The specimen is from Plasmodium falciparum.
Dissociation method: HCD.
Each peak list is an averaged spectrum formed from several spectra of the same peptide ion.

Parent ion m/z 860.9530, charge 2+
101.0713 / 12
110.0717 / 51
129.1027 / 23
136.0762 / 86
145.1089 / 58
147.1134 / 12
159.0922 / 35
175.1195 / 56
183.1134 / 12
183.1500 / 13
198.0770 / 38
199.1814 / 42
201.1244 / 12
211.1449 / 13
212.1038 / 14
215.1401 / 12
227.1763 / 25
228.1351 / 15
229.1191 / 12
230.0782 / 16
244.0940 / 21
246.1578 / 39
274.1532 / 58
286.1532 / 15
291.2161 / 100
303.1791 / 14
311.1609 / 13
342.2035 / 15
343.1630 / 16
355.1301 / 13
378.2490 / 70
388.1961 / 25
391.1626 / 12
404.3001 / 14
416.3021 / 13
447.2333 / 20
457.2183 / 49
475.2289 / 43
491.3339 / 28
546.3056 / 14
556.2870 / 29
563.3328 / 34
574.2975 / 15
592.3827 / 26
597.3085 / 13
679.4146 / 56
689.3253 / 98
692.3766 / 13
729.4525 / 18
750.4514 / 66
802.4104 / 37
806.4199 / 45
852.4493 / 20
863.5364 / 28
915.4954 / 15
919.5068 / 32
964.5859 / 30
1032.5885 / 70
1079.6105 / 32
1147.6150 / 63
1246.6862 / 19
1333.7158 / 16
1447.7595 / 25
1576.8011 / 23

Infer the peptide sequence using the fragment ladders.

Given a precursor m/z of 860.9530 and a charge of 2+, the neutral mass equals 1719.891 Da.

y ladder as read from the C-terminus, with water plus a proton (19.018) as the base:
y1 175.1195: +156.1017 = R
y2 303.1791: +128.0596 = Q
y4 563.3328: +260.1537 = a gap, perhaps F + L/I
y5 692.3766: +129.0438 = E
y6 806.4199: +114.0433 = N
y7 919.5068: +113.0869 = L/I
y8 1032.5885: +113.0817 = L/I
y9 1147.6150: +115.0265 = D
y10 1246.6862: +99.0712 = V
y11 1333.7158: +87.0296 = S
y12 1447.7595: +114.0437 = N
Subtract the last y ion from the whole peptide (MH+): 273.14 = E with the terminal +144.10

b ions, from the N-terminus, starting at a proton (1.007):
b1 274.1532: +273.1459 = E with the terminal +144.10
b2 388.1961: +114.0429 = N
b3 475.2289: +87.0328 = S
b4 574.2975: +99.0686 = V
b5 689.3253: +115.0278 = D
b6 802.4104: +113.0851 = L/I
b7 915.4954: +113.0850 = L/I

That gives [iTRAQ4plex]-ENSVDLLNE{260.1537}QR; these steps do not settle the rest. L is written for L/I.

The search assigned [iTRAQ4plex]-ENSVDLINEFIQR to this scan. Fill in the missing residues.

FI weighs 260.152, for the gap of 260.1537.
Total: 1719.891 Da calculated, 1719.891 Da from the precursor.

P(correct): 0.99
Interpreted peaks: 689.3253 is b5+, 1032.5885 is y8+, 1147.6150 is y9+, 274.1532 is b1+, 145.1089 is cleaved tag, 175.1195 is y1+, 457.2183 is b3-H2O+, 806.4199 is y6+, 475.2289 is b3+, 199.1814 is internal LI-CO, 246.1578 is a1+, 802.4104 is b6+, 563.3328 is y4+, 919.5068 is y7+, 556.2870 is b4-H2O+, 227.1763 is internal LI, 388.1961 is b2+, 1447.7595 is y12+, 244.0940 is internal NE, 852.4493 is precursor-NH3++, 447.2333 is a3+, 1246.6862 is y10+, 1333.7158 is y11+, 286.1532 is y2-NH3+, 228.1351 is internal IN, 342.2035 is internal DLI, 574.2975 is b4+, 915.4954 is b7+, 546.3056 is y4-NH3+, 303.1791 is y2+, 692.3766 is y5+, 201.1244 is internal DL-CO, 229.1191 is internal DL, 391.1626 is internal NEF, 101.0713 is imm Q